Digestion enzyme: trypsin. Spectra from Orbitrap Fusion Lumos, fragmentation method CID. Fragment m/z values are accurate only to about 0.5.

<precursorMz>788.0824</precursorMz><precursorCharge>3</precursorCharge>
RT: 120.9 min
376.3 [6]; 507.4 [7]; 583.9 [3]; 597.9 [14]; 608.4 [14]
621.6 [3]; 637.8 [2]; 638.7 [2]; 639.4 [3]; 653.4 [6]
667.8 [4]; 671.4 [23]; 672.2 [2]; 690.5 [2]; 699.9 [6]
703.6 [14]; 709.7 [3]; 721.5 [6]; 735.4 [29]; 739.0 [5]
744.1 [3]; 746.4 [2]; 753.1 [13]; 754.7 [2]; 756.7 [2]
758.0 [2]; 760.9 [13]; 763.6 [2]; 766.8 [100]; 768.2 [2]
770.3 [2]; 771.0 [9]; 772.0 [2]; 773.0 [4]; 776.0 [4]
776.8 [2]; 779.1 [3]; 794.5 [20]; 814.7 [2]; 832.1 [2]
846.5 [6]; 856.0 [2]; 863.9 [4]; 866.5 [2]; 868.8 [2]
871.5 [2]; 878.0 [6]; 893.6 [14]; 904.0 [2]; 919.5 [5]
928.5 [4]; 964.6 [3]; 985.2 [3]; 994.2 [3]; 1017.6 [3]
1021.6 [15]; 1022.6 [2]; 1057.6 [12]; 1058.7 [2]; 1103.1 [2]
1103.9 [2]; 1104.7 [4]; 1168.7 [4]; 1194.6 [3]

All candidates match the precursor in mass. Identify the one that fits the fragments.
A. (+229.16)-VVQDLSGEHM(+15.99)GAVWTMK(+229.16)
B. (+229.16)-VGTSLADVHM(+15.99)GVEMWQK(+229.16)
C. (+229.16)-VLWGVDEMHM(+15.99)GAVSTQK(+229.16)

(+229.16)-VVQDLSGEHM(+15.99)GAVWTMK(+229.16) (A). Matched b and y ion counts: 23 for A, 6 for B and 5 for C.

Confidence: almost certain, 99%
Fragment ions: y1 (376.3), y2 (507.4), b9++ (597.9), y3 (608.4), b4 or b10++ (671.4), b11++ (699.9), b12++ (735.4), b13-H2O++ (776.0), y4 (794.5), y13++ (846.5), b6 (871.5), b14++ (878.0), y5 (893.6), y14++ (904.0), y6 (964.6), b16++ (994.2), y16++ (1017.6), y7 (1021.6), y7 13C (1022.6), b8 (1057.6), b8 13C (1058.7), y8 (1168.7), b9 (1194.6)